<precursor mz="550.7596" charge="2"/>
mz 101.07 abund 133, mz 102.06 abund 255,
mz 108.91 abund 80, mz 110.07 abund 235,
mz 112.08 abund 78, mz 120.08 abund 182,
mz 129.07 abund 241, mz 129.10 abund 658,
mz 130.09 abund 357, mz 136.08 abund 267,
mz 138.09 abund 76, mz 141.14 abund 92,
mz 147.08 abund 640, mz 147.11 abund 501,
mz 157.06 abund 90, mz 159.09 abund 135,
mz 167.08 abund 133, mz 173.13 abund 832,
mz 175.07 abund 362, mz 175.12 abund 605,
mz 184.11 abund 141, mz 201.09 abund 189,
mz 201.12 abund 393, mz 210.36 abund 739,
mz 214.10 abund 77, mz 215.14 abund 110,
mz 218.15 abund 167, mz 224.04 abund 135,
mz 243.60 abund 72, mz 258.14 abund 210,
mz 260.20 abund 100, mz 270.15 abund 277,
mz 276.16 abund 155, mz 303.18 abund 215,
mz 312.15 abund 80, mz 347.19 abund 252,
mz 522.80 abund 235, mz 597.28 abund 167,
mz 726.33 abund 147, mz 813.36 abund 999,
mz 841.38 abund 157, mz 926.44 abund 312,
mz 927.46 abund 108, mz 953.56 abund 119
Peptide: SSLSESYAEK - 0.99
Mods: none | Precursor mass error: +1.2 ppm | Matched intensity: 61% | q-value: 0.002 | Source protein: Glycerol kinase (glpK, P18157) | Precursor neutral mass: 1099.505 Da | Specificity: one end was not made by the enzyme | Order not shown by the fragments: S6-Y7
Interpreted peaks:
Imm-E: 102.06
y1-H2O: 129.10
y1-NH3: 130.09
Imm-Y: 136.08
a2: 147.08
y1: 147.11
b2-H2O: 157.06
internal SL-CO: 173.13
b2: 175.07
internal AE: 201.09
internal SL: 201.12
y2-H2O: 258.14
b3-H2O: 270.15
y2: 276.16
y3: 347.19
y5: 597.28
y6: 726.33
y7: 813.36
y8: 926.44

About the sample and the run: Taxon: Bacillus subtilis subsp. subtilis str. 168. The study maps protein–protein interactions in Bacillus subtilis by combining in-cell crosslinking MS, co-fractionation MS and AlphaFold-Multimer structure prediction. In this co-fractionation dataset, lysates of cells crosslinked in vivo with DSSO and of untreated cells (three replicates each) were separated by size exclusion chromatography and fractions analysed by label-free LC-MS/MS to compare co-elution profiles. Sample conditions: strain: 168. The proteins underwent trypsin digestion. Instrument: Q Exactive.